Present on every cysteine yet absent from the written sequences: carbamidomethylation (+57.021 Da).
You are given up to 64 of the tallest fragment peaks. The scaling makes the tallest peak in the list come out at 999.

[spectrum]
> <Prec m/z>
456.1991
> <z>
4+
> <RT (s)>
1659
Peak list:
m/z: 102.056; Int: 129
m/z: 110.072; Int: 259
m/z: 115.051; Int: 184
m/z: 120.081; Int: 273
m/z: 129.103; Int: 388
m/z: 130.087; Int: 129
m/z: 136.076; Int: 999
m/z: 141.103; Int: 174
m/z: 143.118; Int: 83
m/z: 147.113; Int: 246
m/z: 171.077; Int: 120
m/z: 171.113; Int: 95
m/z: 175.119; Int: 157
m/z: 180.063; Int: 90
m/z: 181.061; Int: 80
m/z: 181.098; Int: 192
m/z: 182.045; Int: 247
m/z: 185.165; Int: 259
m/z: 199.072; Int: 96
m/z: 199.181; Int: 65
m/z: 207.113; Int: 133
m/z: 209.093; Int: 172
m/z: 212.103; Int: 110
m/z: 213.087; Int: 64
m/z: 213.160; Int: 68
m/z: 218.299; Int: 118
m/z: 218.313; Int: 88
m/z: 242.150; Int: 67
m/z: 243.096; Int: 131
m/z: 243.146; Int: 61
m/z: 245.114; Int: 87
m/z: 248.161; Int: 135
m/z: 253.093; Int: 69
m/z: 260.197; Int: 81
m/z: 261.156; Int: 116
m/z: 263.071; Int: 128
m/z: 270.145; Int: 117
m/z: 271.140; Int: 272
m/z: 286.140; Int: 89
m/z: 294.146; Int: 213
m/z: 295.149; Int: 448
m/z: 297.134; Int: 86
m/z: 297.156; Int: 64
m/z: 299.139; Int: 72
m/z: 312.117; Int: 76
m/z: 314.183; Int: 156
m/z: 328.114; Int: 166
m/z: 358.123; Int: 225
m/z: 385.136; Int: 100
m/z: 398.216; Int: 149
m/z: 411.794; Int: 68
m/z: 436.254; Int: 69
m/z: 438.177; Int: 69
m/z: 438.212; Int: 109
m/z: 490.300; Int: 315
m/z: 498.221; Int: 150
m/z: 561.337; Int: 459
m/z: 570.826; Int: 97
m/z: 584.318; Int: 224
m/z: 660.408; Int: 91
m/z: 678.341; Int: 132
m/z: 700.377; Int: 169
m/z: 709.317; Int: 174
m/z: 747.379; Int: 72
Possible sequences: {"DM[Oxidation]YDK[GG]EYYSVHNK": "99%"}
Molecular formula: C79H112N20O28S
Mass error: -0.1 ppm
Intensity explained: 30%
Backbone bonds with an ion: 6 of 12
Order not shown by the fragments: D1-M2, Y3-Y7, S9-V10
Annotation:
| m/z | ion |
|---|---|
| 147.113 | y_1 |
| 261.156 | y_2 |
| 398.216 | y_3 |
| 584.318 | y_5 |
| 747.379 | y_6 |
| 263.071 | b_2 |
| 129.103 | y_1-18 |
| 130.087 | y_1-17 |
| 243.146 | y_2-18 |
| 199.072 | b_2-64 |
| 438.212 | int. SVHN |
| 102.056 | immonium E |
| 110.072 | immonium H |
| 136.076 | immonium Y |

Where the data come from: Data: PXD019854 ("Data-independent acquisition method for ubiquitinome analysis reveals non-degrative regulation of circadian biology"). The sample analysed here came from Homo sapiens. Sample details: strain: U2OS; material: cells; treatment: MG132 (proteasome inhibitor); dose: 10 µM; time: 4 h; medium: DMEM with 10% fetal bovine serum; extract: diGly (K-ε-GG) antibody enrichment; fraction: pool P2. Digestion of the proteins employed trypsin. The instrument in this experiment was Q Exactive; ions were fragmented by HCD.